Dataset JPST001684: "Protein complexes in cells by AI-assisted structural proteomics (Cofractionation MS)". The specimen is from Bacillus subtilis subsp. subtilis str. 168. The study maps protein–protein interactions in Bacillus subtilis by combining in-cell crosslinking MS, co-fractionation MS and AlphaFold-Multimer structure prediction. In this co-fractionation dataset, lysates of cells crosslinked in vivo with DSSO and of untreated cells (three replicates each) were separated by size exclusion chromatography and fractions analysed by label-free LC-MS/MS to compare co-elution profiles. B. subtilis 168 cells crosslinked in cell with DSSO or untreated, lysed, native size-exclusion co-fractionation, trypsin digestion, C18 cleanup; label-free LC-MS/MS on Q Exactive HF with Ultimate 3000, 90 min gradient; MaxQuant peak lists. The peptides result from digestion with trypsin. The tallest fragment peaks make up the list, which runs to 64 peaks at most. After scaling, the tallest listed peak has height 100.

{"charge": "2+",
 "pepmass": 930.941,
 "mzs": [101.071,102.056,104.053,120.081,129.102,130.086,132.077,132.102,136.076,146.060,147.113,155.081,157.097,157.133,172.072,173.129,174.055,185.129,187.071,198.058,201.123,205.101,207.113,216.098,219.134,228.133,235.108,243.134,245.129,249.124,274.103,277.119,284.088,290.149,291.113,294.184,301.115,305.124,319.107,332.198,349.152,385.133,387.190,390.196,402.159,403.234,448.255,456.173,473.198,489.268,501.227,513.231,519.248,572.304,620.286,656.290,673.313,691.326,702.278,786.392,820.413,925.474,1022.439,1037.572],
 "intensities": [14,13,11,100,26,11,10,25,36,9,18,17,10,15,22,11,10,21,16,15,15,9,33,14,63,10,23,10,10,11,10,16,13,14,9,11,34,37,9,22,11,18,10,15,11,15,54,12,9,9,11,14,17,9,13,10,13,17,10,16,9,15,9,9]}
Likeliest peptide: SFNW(kyn)YQQVIATNGESL - weak, 45%; else SFNW(kyn)YQQVIATNGESI - weak, 45%
I/L variants: identical fragment masses.
Measured neutral mass: 1859.867 Da
Peak identities for the leading candidate:
- 101.071: Q immonium
- 102.056: E immonium
- 120.081: F immonium
- 132.102: y1
- 136.076: Y immonium
- 201.123: y2-H2O
- 207.113: a2
- 219.134: y2
- 235.108: b2
- 274.103: int GES
- 301.115: int NGE
- 349.152: b3
- 387.190: y4-H2O
- 501.227: y5-H2O
- 620.286: y6
- 673.313: y7-H2O
- 691.326: y7
- 786.392: y8-H2O